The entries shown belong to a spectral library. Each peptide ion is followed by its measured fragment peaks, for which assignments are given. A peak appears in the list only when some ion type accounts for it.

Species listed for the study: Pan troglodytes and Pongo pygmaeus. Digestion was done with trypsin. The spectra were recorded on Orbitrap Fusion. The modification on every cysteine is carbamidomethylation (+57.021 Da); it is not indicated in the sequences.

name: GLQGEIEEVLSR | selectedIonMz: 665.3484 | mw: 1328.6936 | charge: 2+
          # mass/charge      height  Annotation
===============================================
          1     101.071         280       imm Q
          2     143.117         500          a2
          3     171.113         338          b2
          4     175.117         110          y1
          5     201.122         131 internal LS
          6     356.192          94          b4
          7     375.236         244          y3
          8     474.310         300          y4
          9     603.352         287          y5
         10     714.387          80      y6-H2O
         11     732.399         225          y6
         12     845.467         564          y7
         13     956.503         189      y8-H2O
         14     974.498         273          y8
         15    1031.545        1000          y9
         16    1141.578         341     y10-H2O
         17    1159.596         319         y10
Posterior probability: 99%

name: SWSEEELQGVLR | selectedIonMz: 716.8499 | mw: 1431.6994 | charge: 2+
          # mass/charge      height  Annotation
===============================================
          1     175.121         246          y1
          2     246.124         624          a2
          3     274.122         594          b2
          4     288.203         184          y2
          5     361.155         102          b3
          6     444.300         246          y4
          7     555.325         128      y5-NH3
          8     572.341         266          y5
          9     685.432         374          y6
         10     730.257          67      b6-H2O
         11     797.463          46      y7-NH3
         12     814.470         485          y7
         13     943.517         123          y8
         14    1054.560         108      y9-H2O
         15    1072.568         208          y9
         16    1141.576         129     y10-H2O
         17    1159.600        1000         y10
Posterior probability: 99%